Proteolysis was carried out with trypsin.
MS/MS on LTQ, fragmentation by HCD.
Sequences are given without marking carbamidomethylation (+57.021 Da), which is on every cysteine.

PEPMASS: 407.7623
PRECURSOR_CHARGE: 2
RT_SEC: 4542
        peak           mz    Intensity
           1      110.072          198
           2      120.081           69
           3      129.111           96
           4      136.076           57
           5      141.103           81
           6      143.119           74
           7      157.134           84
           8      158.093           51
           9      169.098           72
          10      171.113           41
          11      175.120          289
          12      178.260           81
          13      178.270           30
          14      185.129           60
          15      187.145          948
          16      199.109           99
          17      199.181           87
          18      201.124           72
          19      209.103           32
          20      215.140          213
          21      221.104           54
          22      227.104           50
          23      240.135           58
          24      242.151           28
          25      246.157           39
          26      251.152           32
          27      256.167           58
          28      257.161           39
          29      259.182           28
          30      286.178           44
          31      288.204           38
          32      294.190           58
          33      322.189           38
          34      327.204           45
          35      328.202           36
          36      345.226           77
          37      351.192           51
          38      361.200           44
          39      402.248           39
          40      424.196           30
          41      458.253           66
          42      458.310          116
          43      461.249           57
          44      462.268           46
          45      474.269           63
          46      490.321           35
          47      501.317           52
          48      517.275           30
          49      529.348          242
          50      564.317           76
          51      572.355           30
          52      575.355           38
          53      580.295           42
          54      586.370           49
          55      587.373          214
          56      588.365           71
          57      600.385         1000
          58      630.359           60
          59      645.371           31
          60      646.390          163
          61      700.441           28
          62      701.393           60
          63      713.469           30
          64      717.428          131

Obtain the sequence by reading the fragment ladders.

The precursor at m/z 407.7623, charge 2+, has a neutral mass of 813.510 Da.

Take water plus a proton (19.018) as the start and read the y series from the C-terminus:
y1 175.120: +156.102 = R
y3 345.226: +170.106 = possibly A + V, or G + L/I
y4 458.310: +113.084 = L/I
y5 529.348: +71.038 = A
y6 600.385: +71.037 = A
y7 713.469: +113.084 = L/I
Remainder from the last y ion to MH+: 101.05 = T

b ladder, starting at 1.007 for a proton, read from the N-terminus:
b2 215.140: +214.133 = possibly L/I + T
b3 286.178: +71.038 = A

Partial sequence: TLAAL[170.106 Da]R. Mass does not tell L from I, so L stands for either.

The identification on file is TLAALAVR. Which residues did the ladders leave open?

AV weighs 170.106, for the gap of 170.106.
The whole peptide comes to 813.507 Da, against 813.510 measured.

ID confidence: near certain
Fragment ions: int. AV-CO 143.119 | int. LA-CO 157.134 | y1-NH3 158.093 | int. AV 171.113 | y1 175.120 | int. LA 185.129 | a2 187.145 | b2 215.140 | int. LAA 256.167 | y2-NH3 257.161 | b3 286.178 | int. AALA 327.204 | y3-NH3 328.202 | y3 345.226 | y4 458.310 | y5 529.348 | y6 600.385 | y7 713.469